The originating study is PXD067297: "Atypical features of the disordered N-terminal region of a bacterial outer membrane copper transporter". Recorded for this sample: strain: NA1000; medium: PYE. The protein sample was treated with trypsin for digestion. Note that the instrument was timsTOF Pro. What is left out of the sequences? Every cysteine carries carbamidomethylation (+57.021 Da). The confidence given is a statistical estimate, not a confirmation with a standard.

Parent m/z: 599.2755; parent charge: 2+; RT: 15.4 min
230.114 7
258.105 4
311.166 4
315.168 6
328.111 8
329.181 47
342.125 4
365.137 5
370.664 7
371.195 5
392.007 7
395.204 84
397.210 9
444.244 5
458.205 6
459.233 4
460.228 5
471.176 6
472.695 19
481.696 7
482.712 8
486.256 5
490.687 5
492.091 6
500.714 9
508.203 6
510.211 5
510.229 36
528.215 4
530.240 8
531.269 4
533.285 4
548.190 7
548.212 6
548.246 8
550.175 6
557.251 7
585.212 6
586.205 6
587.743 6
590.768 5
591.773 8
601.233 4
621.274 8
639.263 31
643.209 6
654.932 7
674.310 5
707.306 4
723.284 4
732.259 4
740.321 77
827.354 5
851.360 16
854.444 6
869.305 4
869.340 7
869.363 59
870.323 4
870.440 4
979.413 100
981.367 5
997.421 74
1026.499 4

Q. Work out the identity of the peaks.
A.
- y3 +GYR, 395.20
- y4 +D, 510.23
- y6 +TE, 740.32
- y6^2, 370.66
- y7 +E, 869.36
- y8 +Q, 997.42
- b3 +SLQ, 329.18
- y7-H2O, 851.36
- y8-H2O, 979.41
- internal-LQE, 371.20

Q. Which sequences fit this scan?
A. SLQETEDGYR
Match probability: 99%

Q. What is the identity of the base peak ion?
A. m/z 979.413 is due to y8-H2O, that is, the last 8 residues (QETEDGYR), charge 1+ after loss of water.